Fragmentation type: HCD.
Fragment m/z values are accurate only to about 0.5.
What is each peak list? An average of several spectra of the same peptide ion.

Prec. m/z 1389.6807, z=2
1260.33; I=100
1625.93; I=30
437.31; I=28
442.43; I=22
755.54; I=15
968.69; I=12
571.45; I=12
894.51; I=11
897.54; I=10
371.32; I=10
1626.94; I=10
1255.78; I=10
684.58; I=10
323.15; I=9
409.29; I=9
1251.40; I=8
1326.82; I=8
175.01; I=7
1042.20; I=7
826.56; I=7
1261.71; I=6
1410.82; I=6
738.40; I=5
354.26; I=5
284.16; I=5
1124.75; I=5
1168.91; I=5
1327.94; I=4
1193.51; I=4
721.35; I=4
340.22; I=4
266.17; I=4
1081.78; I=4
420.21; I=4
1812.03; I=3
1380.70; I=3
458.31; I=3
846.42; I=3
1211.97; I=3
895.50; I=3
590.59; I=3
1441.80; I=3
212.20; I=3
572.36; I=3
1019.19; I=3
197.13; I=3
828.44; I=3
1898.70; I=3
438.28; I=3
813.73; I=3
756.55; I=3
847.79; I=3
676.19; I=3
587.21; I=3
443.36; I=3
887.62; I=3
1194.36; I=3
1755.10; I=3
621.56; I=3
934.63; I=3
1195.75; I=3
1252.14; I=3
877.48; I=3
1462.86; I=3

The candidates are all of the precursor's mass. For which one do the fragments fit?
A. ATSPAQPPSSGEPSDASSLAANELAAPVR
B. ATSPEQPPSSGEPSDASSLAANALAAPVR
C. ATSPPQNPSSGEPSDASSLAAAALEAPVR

Result: C, ATSPPQNPSSGEPSDASSLAAAALEAPVR. In terms of matched b and y ions, the counts are 7 for A, 8 for B and 24 for C.

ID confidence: very strong
Fragment ions:
| m/z | ion |
|---|---|
| 1260.33 | y26++ |
| 1625.93 | y17 |
| 437.31 | b5-NH3 |
| 442.43 | y4 |
| 755.54 | y7 |
| 968.69 | y10 |
| 571.45 | y5 |
| 897.54 | y9 |
| 371.32 | y3 |
| 1626.94 | y17 isotope |
| 1255.78 | y13 |
| 684.58 | y6 |
| 1251.40 | y26-H2O++ |
| 1326.82 | y14 |
| 1042.20 | y22++ |
| 826.56 | y8 |
| 738.40 | y7-NH3 |
| 354.26 | y3-NH3 |
| 1168.91 | y12 |
| 1327.94 | y14 isotope |
| 340.22 | b4-NH3 |
| 1081.78 | y11 |
| 1812.03 | y19 |
| 1441.80 | y15 |
| 572.36 | y5 isotope |
| 438.28 | b5-NH3 isotope |
| 813.73 | y17++ |
| 756.55 | y7 isotope |
| 443.36 | y4 isotope |
| 1755.10 | y18 |